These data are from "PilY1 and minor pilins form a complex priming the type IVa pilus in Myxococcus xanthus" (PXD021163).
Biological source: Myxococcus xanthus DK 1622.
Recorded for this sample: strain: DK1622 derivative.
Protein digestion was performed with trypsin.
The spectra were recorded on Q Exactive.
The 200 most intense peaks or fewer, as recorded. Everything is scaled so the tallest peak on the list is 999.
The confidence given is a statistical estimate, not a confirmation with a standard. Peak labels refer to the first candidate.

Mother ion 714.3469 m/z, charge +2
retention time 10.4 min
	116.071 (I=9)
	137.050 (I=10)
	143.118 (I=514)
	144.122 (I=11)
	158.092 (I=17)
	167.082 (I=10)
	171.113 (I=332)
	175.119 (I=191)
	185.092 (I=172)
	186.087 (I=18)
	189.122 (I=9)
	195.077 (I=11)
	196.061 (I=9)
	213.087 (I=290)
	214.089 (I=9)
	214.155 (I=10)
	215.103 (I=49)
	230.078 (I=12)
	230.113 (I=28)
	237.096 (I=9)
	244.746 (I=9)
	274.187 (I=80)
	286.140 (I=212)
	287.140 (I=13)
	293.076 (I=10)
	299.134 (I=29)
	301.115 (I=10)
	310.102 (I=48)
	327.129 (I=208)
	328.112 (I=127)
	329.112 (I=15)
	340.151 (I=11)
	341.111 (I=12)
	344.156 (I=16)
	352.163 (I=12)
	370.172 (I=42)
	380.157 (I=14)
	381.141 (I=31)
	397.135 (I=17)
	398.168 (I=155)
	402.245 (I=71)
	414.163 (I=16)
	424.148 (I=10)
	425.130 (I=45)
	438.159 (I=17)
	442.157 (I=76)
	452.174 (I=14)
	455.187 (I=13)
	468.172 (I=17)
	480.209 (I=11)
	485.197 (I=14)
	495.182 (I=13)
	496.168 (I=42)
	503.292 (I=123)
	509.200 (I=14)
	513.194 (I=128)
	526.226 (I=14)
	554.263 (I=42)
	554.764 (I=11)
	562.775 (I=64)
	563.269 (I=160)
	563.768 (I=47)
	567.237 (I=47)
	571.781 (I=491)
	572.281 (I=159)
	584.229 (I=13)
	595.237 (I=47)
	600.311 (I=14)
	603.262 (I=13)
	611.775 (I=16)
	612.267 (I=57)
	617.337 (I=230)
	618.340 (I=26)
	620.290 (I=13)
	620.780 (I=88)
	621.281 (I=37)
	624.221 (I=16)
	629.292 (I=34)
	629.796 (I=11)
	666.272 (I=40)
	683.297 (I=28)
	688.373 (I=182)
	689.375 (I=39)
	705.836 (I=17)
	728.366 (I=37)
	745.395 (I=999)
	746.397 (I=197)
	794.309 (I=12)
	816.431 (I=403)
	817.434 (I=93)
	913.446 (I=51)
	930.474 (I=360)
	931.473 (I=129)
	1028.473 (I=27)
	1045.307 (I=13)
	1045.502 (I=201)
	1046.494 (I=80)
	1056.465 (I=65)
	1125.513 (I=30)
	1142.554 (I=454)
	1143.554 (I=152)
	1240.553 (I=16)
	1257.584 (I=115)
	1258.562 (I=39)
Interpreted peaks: [(143.12, "a2"), (144.12, "a2 M+1"), (158.09, "y1-NH3"), (171.11, "b2"), (175.12, "y1"), (185.09, "int(DP-CO)"), (186.09, "int(NA)"), (213.09, "int(DP)"), (214.09, "int(DP) M+1"), (215.10, "int(VD)"), (230.08, "int(DN)"), (230.11, "int(TQ)"), (274.19, "y2"), (286.14, "b3"), (287.14, "b3 M+1"), (301.12, "int(DNA)"), (327.13, "int(PDN)"), (328.11, "int(DPD)"), (329.11, "int(DPD) M+1"), (344.16, "int(NTQ)"), (398.17, "int(PDNA)"), (402.25, "y3"), (442.16, "int(DPDN)"), (455.19, "int(PDNAG)"), (480.21, "b5-H2O"), (503.29, "y4"), (526.23, "int(PDNAGA)"), (562.78, "y11-H2O 2+"), (563.27, "y11-NH3 2+"), (563.77, "y11-NH3 2+ M+1"), (571.78, "y11 2+"), (572.28, "y11 2+ M+1"), (595.24, "b6-NH3"), (600.31, "y5-NH3"), (612.27, "b6"), (617.34, "y5"), (618.34, "y5 M+1"), (620.29, "y12-H2O 2+"), (620.78, "y12-NH3 2+"), (621.28, "y12-NH3 2+ M+1"), (629.29, "y12 2+"), (629.80, "y12 2+ M+1"), (666.27, "b7-NH3"), (683.30, "b7"), (688.37, "y6"), (689.38, "y6 M+1"), (705.84, "precursor-NH3 2+"), (728.37, "y7-NH3"), (745.40, "y7"), (746.40, "y7 M+1"), (816.43, "y8"), (817.43, "y8 M+1"), (913.45, "y9-NH3"), (930.47, "y9"), (931.47, "y9 M+1"), (1028.47, "y10-NH3"), (1045.50, "y10"), (1142.55, "y11"), (1143.55, "y11 M+1"), (1240.55, "y12-NH3"), (1257.58, "y12")]
Call: AVDPDNAGANTQVR (0.99)
Monoisotopic mass: 1426.6801 Da | Backbone bonds with an ion: 12 of 13 | Protein: Alkaline phosphatase (MXAN_1389, Q1DCH7) | Position in protein: 84-97 | Neutral mass: 1426.679 Da